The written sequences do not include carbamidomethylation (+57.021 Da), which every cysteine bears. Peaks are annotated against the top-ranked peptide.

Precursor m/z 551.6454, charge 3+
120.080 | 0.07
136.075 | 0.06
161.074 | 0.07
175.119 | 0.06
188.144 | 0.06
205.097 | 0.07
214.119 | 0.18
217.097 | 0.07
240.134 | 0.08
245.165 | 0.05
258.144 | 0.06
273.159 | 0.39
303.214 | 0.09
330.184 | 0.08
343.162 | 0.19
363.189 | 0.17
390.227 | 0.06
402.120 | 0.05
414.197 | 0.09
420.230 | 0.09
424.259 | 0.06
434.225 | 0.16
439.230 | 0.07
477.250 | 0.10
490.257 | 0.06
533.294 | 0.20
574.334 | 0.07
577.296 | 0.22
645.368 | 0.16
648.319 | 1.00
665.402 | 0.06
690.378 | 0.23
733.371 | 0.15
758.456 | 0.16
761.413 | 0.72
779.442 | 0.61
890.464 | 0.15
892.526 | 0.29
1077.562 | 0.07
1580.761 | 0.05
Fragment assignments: 363.189 y3 +SEK, 434.225 y4 +A, 533.294 y5 +V, 648.319 y6 +D, 761.413 y7 +L, 439.230 b4, 665.402 b6 +LI, 779.442 b7 +N, 390.227 b7^2+, 892.526 b8 +L, 258.144 y2-H2O
Leading candidate: ISTHLINLLDVASEK, very high, 99%
Mods: none | Formula: C73H125N19O24 | Monoisotopic mass: 1651.9145 Da | Error: -0.1 ppm | Intensity explained: 51%

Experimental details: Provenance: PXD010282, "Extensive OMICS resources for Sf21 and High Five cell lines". Species in the dataset: Spodoptera frugiperda and Trichoplusia ni. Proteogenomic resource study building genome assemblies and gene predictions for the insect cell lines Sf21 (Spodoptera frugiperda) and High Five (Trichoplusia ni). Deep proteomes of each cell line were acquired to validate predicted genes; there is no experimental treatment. Recorded for this sample: strain: High Five; material: cells; extract: tryptic peptides, high pH reversed-phase prefractionated; method: MaxQuant Andromeda peak list, HCD FTMS. Protease for the digest: trypsin. Multiply charged fragments may be listed at their singly charged m/z, since the data were charge-deconvoluted.